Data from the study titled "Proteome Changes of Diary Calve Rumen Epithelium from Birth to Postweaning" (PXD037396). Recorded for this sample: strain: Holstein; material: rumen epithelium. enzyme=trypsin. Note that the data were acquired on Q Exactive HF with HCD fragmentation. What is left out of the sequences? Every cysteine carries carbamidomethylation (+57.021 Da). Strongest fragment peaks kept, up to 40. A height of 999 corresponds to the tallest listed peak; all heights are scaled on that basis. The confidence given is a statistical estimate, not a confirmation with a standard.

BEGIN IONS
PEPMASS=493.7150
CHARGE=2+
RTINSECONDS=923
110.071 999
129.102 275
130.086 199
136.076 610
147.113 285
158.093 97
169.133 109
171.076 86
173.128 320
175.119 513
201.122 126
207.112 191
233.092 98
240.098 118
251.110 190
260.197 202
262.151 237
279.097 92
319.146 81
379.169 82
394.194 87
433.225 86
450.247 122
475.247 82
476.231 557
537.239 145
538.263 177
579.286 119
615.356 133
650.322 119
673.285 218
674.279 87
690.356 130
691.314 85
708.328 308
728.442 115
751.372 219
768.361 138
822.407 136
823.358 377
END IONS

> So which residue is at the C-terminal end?
R, that is, arginine.

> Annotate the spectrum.
imm. Y: 136.076
y1-NH3: 158.093
y1: 175.119
b2: 279.097
y3: 450.247
y4: 579.286
y5: 708.328
y6: 823.358

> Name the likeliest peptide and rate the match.
YDEEFQR
Conf.: 0.99

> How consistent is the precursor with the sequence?
+1.3 ppm, based on a calculated m/z of 493.7143.

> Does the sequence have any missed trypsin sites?
Zero missed sites.

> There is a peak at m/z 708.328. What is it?
mz=708.328; ion=y5; description=the last 5 residues (EEFQR), charge 1+

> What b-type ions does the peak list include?
b2.